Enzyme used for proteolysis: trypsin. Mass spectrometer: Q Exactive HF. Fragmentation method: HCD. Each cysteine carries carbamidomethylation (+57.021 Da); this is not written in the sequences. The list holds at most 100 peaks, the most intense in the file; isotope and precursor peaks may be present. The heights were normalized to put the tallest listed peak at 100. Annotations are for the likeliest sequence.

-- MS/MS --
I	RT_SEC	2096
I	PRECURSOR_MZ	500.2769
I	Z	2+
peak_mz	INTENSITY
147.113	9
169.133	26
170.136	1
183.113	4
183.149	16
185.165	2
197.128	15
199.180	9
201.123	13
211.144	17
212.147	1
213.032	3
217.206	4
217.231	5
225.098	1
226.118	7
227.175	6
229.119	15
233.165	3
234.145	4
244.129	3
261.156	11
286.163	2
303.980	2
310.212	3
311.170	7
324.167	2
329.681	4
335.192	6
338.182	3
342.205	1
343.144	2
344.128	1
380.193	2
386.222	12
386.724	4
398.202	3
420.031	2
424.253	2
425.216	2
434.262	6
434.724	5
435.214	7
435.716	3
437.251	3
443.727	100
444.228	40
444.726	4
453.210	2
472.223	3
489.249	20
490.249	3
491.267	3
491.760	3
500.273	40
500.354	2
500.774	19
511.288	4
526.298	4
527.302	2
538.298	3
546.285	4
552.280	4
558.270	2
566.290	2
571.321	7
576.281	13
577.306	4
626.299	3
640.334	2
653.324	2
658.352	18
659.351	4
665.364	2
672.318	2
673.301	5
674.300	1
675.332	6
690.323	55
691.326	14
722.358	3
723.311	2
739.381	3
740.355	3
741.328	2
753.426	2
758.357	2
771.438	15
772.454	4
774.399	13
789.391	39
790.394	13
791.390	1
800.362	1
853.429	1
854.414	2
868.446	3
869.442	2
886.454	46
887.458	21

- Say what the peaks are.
  147.113	y1 +K
234.145	y2 +S
335.192	y3 +T
434.262	y4 +V
571.321	y5 +H
286.163	y5++
658.352	y6 +S
329.681	y6++
771.438	y7 +L
386.222	y7++
886.454	y8 +D
229.119	b2 +ID
342.205	b3 +L
566.290	b5 +SH
665.364	b6 +V
640.334	y6-H2O
753.426	y7-H2O
868.446	y8-H2O
434.724	y8-H2O++
201.123	a2
538.298	a5
491.267	p-H2O++
491.760	p-NH3++
225.098	internal-SH
324.167	internal-SHV
338.182	internal-LSH
425.216	internal-SHVT
437.251	internal-LSHV
453.210	internal-DLSH
386.724	y7++ isotope
659.351	y6 isotope
869.442	y8-H2O isotope
887.458	y8 isotope

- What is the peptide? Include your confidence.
  IDLSHVTSK
Certainty: high, 99%